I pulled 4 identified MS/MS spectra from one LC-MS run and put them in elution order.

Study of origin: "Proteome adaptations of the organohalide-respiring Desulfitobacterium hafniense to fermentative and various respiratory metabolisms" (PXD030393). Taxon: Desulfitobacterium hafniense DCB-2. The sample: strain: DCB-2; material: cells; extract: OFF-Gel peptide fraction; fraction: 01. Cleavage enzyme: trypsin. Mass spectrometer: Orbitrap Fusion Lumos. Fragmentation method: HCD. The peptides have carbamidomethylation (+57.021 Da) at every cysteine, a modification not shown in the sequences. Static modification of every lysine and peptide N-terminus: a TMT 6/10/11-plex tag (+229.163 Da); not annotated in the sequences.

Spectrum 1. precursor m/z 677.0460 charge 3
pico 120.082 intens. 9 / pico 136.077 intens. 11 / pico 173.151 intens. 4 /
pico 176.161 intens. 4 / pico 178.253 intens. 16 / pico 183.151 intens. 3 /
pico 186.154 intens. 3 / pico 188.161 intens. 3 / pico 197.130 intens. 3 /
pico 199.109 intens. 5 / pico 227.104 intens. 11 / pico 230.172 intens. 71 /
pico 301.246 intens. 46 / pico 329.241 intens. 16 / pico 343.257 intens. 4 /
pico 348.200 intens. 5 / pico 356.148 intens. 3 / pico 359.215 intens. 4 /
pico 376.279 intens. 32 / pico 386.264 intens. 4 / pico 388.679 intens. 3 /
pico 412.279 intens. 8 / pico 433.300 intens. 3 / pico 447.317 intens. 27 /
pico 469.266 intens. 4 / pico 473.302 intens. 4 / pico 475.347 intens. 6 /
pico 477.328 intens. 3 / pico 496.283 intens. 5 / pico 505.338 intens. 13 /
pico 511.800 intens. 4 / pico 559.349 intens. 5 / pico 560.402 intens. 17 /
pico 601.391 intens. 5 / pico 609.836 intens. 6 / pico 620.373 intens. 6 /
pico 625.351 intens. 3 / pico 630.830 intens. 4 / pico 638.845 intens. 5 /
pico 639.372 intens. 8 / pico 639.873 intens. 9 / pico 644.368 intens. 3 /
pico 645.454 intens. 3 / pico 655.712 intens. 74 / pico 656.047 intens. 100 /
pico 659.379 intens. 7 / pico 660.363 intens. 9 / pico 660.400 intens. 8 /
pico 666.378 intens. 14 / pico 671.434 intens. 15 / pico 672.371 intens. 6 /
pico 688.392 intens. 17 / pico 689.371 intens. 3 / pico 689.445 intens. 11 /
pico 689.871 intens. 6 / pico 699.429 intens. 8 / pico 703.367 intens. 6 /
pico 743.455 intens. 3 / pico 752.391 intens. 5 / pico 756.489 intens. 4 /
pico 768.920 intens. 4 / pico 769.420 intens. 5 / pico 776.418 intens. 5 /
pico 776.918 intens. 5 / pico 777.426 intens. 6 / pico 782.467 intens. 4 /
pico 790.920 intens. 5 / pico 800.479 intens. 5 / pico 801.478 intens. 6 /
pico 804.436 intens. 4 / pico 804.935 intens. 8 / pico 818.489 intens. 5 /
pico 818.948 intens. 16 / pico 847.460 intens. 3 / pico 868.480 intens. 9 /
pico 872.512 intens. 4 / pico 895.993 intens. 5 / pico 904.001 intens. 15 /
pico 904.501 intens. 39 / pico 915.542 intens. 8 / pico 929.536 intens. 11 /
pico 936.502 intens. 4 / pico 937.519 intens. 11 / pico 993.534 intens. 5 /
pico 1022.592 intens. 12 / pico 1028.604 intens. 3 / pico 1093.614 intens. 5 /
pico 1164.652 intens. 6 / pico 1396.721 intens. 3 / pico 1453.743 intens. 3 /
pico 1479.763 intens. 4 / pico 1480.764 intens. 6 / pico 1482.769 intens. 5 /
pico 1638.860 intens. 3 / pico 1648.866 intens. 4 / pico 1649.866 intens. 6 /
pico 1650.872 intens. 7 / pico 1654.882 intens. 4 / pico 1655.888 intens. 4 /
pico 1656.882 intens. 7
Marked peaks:
376.279 → y1
447.317 → y2
560.402 → y3
689.445 → y4
937.519 → y6
469.266 → y6++
1093.614 → y8
1164.652 → y9
639.372 → y10++
777.426 → y12++
329.241 → b1
752.391 → b4
993.534 → b7
671.434 → y4-H2O
768.920 → y12-NH3++
412.279 → b2-CH4SO
559.349 → b3-CH4SO
688.392 → b4-CH4SO
801.478 → b5-CH4SO
847.460 → b5-H2O
872.512 → b6-CH4SO
929.536 → b7-CH4SO
1028.604 → b8-CH4SO
301.246 → a1
655.712 → p-CH4SO+++
120.082 → imm F
230.172 → whole tag
639.873 → y10++ iso1
656.047 → p-CH4SO+++ iso1
769.420 → y12-NH3++ iso1
Peptide: VM[Oxidation]FELAGVPEEIAK with a sodium ion in place of a proton (+21.982 Da); the site is not settled
Reliability: good

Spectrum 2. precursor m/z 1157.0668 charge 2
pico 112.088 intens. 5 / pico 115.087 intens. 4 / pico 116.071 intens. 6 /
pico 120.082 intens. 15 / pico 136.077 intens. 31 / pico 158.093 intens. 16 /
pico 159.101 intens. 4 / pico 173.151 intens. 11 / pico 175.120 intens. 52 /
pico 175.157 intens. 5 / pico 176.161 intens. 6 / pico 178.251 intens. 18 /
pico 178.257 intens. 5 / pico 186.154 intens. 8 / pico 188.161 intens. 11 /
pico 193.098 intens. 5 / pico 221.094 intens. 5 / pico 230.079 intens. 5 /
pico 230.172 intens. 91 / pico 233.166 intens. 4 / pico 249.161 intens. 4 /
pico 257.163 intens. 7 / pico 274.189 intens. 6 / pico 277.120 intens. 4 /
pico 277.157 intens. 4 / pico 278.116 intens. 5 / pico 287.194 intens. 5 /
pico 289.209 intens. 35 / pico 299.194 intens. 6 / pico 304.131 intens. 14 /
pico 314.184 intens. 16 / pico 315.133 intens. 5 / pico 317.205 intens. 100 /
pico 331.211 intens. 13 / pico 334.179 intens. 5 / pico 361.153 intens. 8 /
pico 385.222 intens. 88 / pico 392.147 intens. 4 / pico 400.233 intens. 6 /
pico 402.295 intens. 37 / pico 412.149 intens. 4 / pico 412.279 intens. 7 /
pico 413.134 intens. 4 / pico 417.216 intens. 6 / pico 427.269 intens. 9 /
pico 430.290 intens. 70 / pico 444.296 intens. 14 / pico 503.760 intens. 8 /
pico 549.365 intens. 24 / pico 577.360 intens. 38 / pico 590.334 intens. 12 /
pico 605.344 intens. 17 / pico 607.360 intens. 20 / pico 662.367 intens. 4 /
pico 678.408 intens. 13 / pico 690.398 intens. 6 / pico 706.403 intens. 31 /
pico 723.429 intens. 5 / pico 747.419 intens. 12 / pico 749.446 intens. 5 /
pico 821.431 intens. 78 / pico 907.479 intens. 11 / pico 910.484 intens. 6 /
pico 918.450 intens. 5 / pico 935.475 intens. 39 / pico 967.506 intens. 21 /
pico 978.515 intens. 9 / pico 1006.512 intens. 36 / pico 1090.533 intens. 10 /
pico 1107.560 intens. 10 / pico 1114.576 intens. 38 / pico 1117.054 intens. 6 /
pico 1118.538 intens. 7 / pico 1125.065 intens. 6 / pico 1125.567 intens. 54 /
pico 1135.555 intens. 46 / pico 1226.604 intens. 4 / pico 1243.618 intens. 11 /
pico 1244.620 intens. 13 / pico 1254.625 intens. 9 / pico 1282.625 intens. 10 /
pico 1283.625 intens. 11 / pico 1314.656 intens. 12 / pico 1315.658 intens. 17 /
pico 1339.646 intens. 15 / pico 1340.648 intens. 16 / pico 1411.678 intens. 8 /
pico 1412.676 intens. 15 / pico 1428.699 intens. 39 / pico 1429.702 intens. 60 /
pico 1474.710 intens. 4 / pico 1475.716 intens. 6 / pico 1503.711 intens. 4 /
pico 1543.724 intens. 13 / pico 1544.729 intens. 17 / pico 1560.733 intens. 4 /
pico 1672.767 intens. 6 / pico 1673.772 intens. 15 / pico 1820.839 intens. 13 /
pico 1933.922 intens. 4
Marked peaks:
175.120 → y1
274.189 → y2
331.211 → y3
444.296 → y4
607.360 → y5
317.205 → b1
430.290 → b2
577.360 → b3
706.403 → b4
821.431 → b5
935.475 → b6
1006.512 → b7
1135.555 → b8
1282.625 → b9
1339.646 → b10
158.093 → y1-NH3
257.163 → y2-NH3
314.184 → y3-NH3
427.269 → y4-NH3
590.334 → y5-NH3
690.398 → y6-CH4SO
747.419 → y7-CH4SO
910.484 → y8-CH4SO
967.506 → y9-CH4SO
1114.576 → y10-CH4SO
1243.618 → y11-CH4SO
1314.656 → y12-CH4SO
1428.699 → y13-CH4SO
1543.724 → y14-CH4SO
1672.767 → y15-CH4SO
412.279 → b2-H2O
918.450 → b6-NH3
1118.538 → b8-NH3
289.209 → a1
402.295 → a2
549.365 → a3
678.408 → a4
907.479 → a6
978.515 → a7
1107.560 → a8
1254.625 → a9
1125.065 → p-CH4SO++
193.098 → int. GY-CO
221.094 → int. GY
230.079 → int. DN
249.161 → int. YL-CO
277.120 → int. FE
277.157 → int. YL
278.116 → int. GYG
315.133 → int. NAE
334.179 → int. YLG
392.147 → int. FED
112.088 → imm R-NH3
120.082 → imm F
136.077 → imm Y
230.172 → whole tag
1244.620 → y11-CH4SO iso1
1283.625 → b9 iso1
1315.658 → y12-CH4SO iso1
1340.648 → b10 iso1
1429.702 → y13-CH4SO iso1
1544.729 → y14-CH4SO iso1
Peptide: SLFEDNAEFGYGM[Oxidation]YLGVR
Reliability: firm
Elemental formula: C102[13C]4H154N23[15N]O32S
Error: +8.8 ppm
Intensity explained: 76%

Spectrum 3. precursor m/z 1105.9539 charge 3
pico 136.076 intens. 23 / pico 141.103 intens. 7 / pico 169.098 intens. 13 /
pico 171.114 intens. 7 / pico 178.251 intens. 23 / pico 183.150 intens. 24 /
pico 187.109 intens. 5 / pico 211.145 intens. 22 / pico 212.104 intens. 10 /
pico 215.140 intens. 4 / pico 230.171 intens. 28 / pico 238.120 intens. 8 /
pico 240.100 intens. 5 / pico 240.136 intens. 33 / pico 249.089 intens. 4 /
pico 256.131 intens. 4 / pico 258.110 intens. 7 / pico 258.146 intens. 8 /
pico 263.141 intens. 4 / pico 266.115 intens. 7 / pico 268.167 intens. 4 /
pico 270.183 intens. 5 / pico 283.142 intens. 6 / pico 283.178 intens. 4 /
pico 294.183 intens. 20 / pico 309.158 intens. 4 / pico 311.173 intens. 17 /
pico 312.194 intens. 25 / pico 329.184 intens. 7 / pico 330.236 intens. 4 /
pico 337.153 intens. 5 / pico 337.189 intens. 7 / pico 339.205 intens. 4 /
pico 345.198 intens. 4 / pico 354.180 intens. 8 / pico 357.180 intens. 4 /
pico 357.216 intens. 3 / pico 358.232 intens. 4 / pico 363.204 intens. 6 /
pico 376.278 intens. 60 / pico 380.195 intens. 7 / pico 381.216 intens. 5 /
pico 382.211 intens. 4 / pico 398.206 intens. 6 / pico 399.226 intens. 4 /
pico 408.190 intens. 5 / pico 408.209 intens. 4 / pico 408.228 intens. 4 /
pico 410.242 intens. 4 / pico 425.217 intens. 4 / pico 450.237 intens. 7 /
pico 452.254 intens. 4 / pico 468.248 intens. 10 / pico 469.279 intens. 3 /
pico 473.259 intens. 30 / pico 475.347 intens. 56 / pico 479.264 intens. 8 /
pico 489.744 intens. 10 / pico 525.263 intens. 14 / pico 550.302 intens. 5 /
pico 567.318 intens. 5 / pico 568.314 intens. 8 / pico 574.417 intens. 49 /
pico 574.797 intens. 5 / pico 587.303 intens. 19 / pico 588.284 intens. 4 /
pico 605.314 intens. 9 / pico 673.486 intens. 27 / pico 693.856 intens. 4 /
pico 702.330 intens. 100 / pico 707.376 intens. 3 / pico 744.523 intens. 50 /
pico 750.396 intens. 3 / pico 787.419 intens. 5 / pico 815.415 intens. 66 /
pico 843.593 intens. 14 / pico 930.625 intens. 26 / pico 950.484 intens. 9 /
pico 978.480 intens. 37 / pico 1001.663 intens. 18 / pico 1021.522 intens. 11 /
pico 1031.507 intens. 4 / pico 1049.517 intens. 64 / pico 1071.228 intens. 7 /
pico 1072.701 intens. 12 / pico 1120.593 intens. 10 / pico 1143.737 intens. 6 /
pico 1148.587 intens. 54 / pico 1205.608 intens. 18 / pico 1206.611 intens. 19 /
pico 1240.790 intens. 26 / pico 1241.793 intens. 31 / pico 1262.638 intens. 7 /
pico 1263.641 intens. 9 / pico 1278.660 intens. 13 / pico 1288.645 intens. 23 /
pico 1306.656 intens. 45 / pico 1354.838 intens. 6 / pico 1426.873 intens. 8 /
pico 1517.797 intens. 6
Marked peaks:
376.278 → y1
475.347 → y2
574.417 → y3
673.486 → y4
744.523 → y5
843.593 → y6
930.625 → y7
1001.663 → y8
1072.701 → y9
1143.737 → y10
1240.790 → y11
1354.838 → y12
358.232 → b2
473.259 → b3
587.303 → b4
702.330 → b5
815.415 → b6
978.480 → b7
1049.517 → b8
1148.587 → b9
1205.608 → b10
1306.656 → b11
1031.507 → b8-H2O
1288.645 → b11-H2O
330.236 → a2
787.419 → a6
950.484 → a7
1021.522 → a8
1120.593 → a9
1278.660 → a11
141.103 → int. PA-CO
169.098 → int. PA
171.114 → int. AV
183.150 → int. PL-CO
187.109 → int. SV
211.145 → int. PL
212.104 → int. NP
215.140 → int. LT
238.120 → int. GTP-H2O
240.136 → int. PAA
256.131 → int. GTP
258.146 → int. VGT
270.183 → int. VAV
283.142 → int. ANP
294.183 → int. TPL-H2O
311.173 → int. PAAA
312.194 → int. TPL
329.184 → int. AVGT
354.180 → int. ANPA
357.216 → int. SVAV
382.211 → int. VANP
398.206 → int. PAAAS
399.226 → int. PLTS
136.076 → imm Y
230.171 → whole tag
1206.611 → b10 iso1
1241.793 → y11 iso1
Peptide: GADNN[Deamidated]LYAVGTPLTSSVANPAAASVAVVVK
Reliability: good
Alternatives: GADN[Deamidated]NLYAVGTPLTSSVANPAAASVAVVVK, speculative
Same sequence; the site is what is uncertain.
Elemental formula: C141[13C]8H245N35[15N]2O47
Error: +8.2 ppm
Intensity explained: 82%

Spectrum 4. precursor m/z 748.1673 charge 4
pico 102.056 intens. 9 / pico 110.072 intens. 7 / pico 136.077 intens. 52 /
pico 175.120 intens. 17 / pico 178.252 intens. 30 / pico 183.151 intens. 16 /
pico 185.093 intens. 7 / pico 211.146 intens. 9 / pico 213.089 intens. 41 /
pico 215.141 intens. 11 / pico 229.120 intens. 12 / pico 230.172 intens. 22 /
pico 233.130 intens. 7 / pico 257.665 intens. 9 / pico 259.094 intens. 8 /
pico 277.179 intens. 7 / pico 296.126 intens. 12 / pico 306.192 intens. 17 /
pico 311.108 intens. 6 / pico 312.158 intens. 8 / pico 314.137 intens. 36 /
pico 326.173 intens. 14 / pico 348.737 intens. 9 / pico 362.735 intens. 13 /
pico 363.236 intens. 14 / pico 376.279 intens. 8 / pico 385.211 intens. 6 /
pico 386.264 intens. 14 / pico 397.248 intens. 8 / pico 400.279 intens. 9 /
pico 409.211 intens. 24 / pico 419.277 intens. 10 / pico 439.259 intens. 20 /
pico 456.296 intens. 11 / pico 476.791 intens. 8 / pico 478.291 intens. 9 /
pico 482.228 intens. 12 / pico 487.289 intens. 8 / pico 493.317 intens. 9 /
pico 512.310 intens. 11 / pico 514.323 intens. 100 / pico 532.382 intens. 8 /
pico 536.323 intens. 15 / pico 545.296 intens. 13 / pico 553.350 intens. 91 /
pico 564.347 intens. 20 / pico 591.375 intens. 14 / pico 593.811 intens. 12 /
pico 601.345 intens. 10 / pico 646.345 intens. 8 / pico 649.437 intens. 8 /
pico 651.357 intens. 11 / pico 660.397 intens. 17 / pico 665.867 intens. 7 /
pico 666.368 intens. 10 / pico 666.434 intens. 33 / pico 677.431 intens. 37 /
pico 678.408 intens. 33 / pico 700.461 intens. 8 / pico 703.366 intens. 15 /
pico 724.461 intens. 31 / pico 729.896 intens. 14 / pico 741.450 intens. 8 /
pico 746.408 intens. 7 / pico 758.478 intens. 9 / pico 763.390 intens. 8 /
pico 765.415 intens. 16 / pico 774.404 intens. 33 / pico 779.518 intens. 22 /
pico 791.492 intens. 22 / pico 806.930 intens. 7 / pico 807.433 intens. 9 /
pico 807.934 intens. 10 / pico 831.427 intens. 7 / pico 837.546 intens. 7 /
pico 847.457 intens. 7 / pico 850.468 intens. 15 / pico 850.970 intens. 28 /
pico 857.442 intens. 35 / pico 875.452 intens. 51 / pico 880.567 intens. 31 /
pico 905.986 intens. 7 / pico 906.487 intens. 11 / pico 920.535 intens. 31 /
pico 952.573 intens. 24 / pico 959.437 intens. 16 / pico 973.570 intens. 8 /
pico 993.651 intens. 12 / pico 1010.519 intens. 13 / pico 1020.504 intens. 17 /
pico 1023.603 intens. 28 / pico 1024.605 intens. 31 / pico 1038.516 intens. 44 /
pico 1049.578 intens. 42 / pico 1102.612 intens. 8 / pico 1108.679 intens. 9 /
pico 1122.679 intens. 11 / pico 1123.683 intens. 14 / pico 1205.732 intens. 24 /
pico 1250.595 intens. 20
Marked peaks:
175.120 → y1
532.382 → y2
758.478 → y4
973.570 → y6
487.289 → y6++
1102.612 → y7
601.345 → y8++
665.867 → y9++
729.896 → y10++
765.415 → y11++
850.468 → y13++
478.291 → b2
591.375 → b3
678.408 → b4
791.492 → b5
920.535 → b6
1049.578 → b7
741.450 → y4-NH3
905.986 → y14-NH3++
660.397 → b4-H2O
102.056 → imm E
230.172 → whole tag
666.368 → y9++ iso1
850.970 → y13++ iso1
906.487 → y14-NH3++ iso1
Peptide: TFLSIEEIQGLAQEVESQPEKR
Reliability: firm
Elemental formula: C126[13C]8H219N31[15N]2O43
Error: +7.6 ppm
Intensity explained: 22%